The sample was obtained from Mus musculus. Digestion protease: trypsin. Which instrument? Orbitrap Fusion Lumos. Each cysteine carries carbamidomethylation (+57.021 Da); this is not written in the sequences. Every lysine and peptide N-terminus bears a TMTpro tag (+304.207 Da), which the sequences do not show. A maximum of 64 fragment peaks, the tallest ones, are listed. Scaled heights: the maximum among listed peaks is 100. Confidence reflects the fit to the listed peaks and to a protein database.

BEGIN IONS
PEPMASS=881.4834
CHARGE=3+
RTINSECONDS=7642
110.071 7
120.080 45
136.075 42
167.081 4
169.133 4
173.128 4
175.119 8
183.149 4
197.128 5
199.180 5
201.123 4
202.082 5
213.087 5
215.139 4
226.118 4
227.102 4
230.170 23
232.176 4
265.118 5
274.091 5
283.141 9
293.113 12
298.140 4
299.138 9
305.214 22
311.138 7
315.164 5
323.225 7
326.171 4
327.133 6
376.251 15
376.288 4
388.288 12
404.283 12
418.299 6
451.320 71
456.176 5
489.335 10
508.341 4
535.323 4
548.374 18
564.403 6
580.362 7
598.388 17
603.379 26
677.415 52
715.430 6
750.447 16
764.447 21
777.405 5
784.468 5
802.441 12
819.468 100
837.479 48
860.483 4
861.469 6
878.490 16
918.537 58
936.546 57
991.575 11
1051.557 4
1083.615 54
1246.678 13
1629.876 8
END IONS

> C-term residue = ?
Lysine (K)

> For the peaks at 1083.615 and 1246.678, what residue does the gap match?
Spacing 163.063 -> tyrosine (Y), residue mass 163.063.

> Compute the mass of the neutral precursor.
The value is 2641.428 Da, the product of (m/z − 1.00728) and 3.

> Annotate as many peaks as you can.
451.320: y1
580.362: y2
677.415: y3
764.447: y4
878.490: y5
991.575: y6
376.251: b1
489.335: b2
603.379: b3
750.447: b4
837.479: b5
936.546: b6
1083.615: b7
1246.678: b8
860.483: y5-18
861.469: y5-17
819.468: b5-18
918.537: b6-18
202.082: int NS
227.102: int PE
265.118: int YE-28
293.113: int YE
299.138: int YY-28
311.138: int FY
315.164: int LNS
327.133: int YY
456.176: int YYE
120.080: Imm-F
136.075: Imm-Y
305.214: whole tag

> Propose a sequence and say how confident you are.
ALNFSVFYYEILNSPEK - very strong

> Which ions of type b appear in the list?
b1, b2, b3, b4, b5, b6, b7 and b8.

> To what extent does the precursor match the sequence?
The calculated value is m/z 881.4836, and the resulting error is -0.2 ppm.

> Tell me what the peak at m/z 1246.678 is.
Peak at m/z 1246.678, assigned b8: the first 8 residues (ALNFSVFY), charge 1+.

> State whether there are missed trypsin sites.
Zero missed sites.